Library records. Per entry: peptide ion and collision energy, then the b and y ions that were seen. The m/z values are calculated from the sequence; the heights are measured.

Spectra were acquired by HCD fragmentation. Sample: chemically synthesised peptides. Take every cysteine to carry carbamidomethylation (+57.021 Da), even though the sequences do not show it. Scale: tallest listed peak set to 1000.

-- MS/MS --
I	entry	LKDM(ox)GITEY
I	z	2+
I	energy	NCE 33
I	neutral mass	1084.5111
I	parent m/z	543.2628
m/e	Relative intensity	ion
182.081	1000	y1
242.186	34	b2
311.124	69	y2
357.213	34	b3
388.205	34	b7²⁺
412.171	69	y3
504.249	34	b4
525.255	34	y4
561.270	172	b5
674.354	207	b6
775.402	172	b7
904.444	172	b8
972.434	69	y8

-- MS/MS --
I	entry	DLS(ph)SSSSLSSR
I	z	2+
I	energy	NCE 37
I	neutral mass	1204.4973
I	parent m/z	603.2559
m/e	Relative intensity	ion
175.119	610	y1
229.118	180	b2
262.151	150	y2
349.183	370	y3
462.267	290	y4
549.299	580	y5
636.331	870	y6
723.363	1000	y7
810.395	520	y8
977.394	70	y9

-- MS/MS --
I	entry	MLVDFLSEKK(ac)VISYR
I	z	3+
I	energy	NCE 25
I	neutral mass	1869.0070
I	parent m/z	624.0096
m/e	Relative intensity	ion
245.132	200	b2
344.200	30	b3
425.214	30	y3
459.227	20	b4
468.287	10	y7²⁺
532.809	10	y8²⁺
538.298	20	y4
576.325	80	y9²⁺
606.296	10	b5
632.867	70	y10²⁺
637.367	20	y5
706.401	120	y11²⁺
763.914	430	y12²⁺
813.448	1000	y13²⁺
869.991	210	y14²⁺
1151.642	10	y9

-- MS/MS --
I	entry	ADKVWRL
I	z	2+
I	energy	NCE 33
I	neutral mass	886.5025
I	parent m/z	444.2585
m/e	Relative intensity	ion
132.102	20	y1
187.071	60	b2
288.203	70	y2
315.166	40	b3
351.227	170	y5²⁺
378.711	50	b6²⁺
408.740	100	y6²⁺
414.235	100	b4
474.282	800	y3
573.351	1000	y4
701.446	270	y5
816.473	80	y6

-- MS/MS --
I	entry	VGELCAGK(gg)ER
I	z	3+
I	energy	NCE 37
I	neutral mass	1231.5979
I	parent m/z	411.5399
m/e	Relative intensity	ion
157.097	150	b2
175.119	260	y1
273.653	50	y3²⁺
286.140	170	b3
304.162	180	y2
399.224	50	b4
417.698	40	y6²⁺
546.299	260	y3
603.321	870	y4
674.358	1000	y5
834.389	700	y6
947.473	150	y7

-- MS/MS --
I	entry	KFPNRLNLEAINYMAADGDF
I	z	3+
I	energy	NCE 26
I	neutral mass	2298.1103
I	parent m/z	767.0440
m/e	Relative intensity	ion
166.086	790	y1
276.171	50	b2
281.113	330	y2
338.135	90	y3
453.162	150	y4
524.199	220	y5
556.814	30	b9²⁺
592.333	140	b10²⁺
595.236	170	y6
648.875	200	b11²⁺
705.896	530	b12²⁺
726.276	60	y7
787.428	1000	b13²⁺
852.948	670	b14²⁺
888.467	750	b15²⁺
923.985	470	b16²⁺
981.499	330	b17²⁺
1010.009	120	b18²⁺
1012.481	40	y18²⁺
1067.523	610	b19²⁺

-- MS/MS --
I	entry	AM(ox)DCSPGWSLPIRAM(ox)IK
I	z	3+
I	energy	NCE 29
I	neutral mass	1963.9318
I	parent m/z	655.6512
m/e	Relative intensity	ion
147.113	60	y1
219.080	270	b2
260.197	40	y2
334.107	170	b3
422.757	100	y7²⁺
478.269	20	y4
479.299	30	y8²⁺
494.137	30	b4
522.815	90	y9²⁺
581.169	40	b5
615.855	60	y10²⁺
644.366	90	y11²⁺
692.892	1000	y12²⁺
735.244	10	b7
736.408	450	y13²⁺
816.423	330	y14²⁺
844.507	320	y7
873.937	970	y15²⁺
947.455	20	y16²⁺
957.591	50	y8
1008.355	10	b9
1044.623	110	y9
1230.703	10	y10
1287.724	20	y11
1384.777	30	y12

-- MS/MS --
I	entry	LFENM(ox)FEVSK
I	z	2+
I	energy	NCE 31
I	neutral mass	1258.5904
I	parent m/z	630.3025
m/e	Relative intensity	ion
147.113	130	y1
234.145	520	y2
261.160	610	b2
333.213	260	y3
390.202	60	b3
435.705	60	y7²⁺
462.256	180	y4
500.226	30	y8²⁺
573.760	270	y9²⁺
609.324	250	y5
756.360	130	y6
870.403	530	y7
999.445	1000	y8
1146.514	260	y9